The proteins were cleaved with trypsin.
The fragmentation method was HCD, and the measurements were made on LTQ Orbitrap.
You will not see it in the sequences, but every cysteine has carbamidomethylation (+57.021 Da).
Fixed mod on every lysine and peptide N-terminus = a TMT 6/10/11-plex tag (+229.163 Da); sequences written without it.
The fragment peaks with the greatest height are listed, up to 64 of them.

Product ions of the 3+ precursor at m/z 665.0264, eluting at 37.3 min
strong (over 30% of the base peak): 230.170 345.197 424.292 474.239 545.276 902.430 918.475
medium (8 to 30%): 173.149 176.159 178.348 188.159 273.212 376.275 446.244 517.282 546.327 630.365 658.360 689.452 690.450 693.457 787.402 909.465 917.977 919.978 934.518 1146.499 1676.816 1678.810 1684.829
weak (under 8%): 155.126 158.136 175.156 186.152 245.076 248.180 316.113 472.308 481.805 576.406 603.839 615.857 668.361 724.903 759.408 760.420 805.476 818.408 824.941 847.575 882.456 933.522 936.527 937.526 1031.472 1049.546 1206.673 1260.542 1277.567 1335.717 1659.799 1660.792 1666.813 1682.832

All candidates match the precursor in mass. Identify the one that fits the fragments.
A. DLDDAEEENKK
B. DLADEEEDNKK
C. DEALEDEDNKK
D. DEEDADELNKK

C, namely DEALEDEDNKK.

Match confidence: 99%
Peak labels:
376.275  y1
847.575  y3
424.292  y3^2
481.805  y4^2
546.327  y5^2
1206.673  y6
603.839  y6^2
1335.717  y7
668.361  y7^2
724.903  y8^2
760.420  y9^2
824.941  y10^2
345.197  b1
474.239  b2
545.276  b3
658.360  b4
787.402  b5
902.430  b6
1031.472  b7
1146.499  b8
1260.542  b9
446.244  a2
517.282  a3
630.365  a4
759.408  a5
245.076  internal ED
472.308  internal NK
230.170  cleaved tag